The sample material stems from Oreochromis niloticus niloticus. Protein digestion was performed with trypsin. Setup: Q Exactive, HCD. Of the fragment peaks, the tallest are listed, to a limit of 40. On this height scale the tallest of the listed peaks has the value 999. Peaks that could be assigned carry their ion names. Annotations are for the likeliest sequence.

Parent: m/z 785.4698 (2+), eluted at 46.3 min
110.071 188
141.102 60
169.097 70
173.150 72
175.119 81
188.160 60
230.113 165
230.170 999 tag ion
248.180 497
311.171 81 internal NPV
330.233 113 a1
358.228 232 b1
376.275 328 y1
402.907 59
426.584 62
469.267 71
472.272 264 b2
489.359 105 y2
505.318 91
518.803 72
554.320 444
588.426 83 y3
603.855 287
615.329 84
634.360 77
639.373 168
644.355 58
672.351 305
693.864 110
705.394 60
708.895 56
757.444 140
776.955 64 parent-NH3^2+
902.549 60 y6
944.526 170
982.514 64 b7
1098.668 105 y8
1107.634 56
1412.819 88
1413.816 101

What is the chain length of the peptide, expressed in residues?
The peptide is 10 residues long.

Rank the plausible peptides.
(tmt)-QNPVNAEVLK(tmt) - almost certain, 99%

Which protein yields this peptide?
Zgc:153867 (myl6, A0A669BLP9), residues 41 to 50 (other genes whose proteins hold it: 1).

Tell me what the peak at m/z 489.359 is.
Peak m/z 489.359 -> y2: the last 2 residues (LK), charge 1+.

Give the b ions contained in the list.
b1, b2 and b7.

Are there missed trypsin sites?
There are none.